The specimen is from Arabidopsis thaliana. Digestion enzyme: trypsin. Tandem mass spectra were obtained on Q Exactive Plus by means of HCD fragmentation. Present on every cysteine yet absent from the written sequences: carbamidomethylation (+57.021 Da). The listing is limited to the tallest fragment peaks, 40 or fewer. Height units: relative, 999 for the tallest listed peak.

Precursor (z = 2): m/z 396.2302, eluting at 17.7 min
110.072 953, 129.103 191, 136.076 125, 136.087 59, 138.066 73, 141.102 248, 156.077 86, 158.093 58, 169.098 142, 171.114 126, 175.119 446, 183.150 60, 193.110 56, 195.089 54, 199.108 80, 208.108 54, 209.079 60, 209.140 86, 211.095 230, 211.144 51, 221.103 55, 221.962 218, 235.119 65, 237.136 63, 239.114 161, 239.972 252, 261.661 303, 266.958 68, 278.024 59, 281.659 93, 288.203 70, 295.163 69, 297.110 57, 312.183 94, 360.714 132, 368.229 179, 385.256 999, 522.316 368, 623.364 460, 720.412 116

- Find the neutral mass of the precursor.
  The neutral mass is 790.446 Da, from (m/z − 1.00728) × 2.

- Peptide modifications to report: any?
  The answer is no.

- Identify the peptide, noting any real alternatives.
  APTHPIR
Estimated confidence: firm, 99%

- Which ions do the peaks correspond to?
  175.119 is y1; 288.203 is y2; 385.256 is y3; 522.316 is y4; 261.661 is y4++; 623.364 is y5; 312.183 is y5++; 720.412 is y6; 360.714 is y6++; 169.098 is b2; 158.093 is y1-NH3; 368.229 is y3-NH3; 141.102 is a2; 171.114 is int PT-CO; 183.150 is int PI-CO; 199.108 is int PT; 211.144 is int PI; 221.103 is int TH-H2O; 235.119 is int HP; 239.114 is int TH; 110.072 is imm H